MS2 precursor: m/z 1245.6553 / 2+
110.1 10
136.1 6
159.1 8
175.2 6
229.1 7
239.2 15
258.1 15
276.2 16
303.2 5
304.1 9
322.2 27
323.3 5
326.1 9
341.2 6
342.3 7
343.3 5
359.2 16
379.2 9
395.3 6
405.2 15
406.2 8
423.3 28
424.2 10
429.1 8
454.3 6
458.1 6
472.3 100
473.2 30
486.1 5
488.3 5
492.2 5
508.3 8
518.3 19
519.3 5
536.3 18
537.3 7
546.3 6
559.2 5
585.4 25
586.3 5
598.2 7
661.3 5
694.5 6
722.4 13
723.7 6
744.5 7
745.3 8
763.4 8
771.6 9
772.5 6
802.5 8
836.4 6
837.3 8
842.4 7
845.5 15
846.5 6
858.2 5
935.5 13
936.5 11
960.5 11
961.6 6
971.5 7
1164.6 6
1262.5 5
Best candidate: AIHTLWNVLDELDQAWLPVEK
Certainty: 99%
Modified residues: none; Formula: C116H176N28O33; Precursor mass error: +0.2 ppm; Intensity explained: 58%; Neutral mass: 2489.296 Da; Residues the ladder does not order: A1-H3, L9-Q14, P18-V19, E20-K21
Assignments: 110.1 [H immonium], 159.1 [W immonium], 258.1 [y2-H2O], 276.2 [y2], 304.1 [b3-H2O], 322.2 [b3], 395.3 [a4], 405.2 [b4-H2O], 423.3 [b4], 424.2 [b4 13C], 454.3 [y4-H2O], 472.3 [y4], 473.2 [y4 13C], 508.3 [a5], 518.3 [b5-H2O], 536.3 [b5], 537.3 [b5 13C], 585.4 [y5], 586.3 [y5 13C], 722.4 [b6], 771.6 [y6], 836.4 [b7], 842.4 [y7], 935.5 [b8]

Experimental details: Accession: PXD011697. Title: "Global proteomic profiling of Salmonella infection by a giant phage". In terms of species, the sample is from Salmonella phage SPN3US. Sample details: material: cells; medium: M9CA medium with glucose. The protease used was trypsin. Instrument: Orbitrap Fusion Lumos. MS2 resolution: low (0.5 m/z tolerance).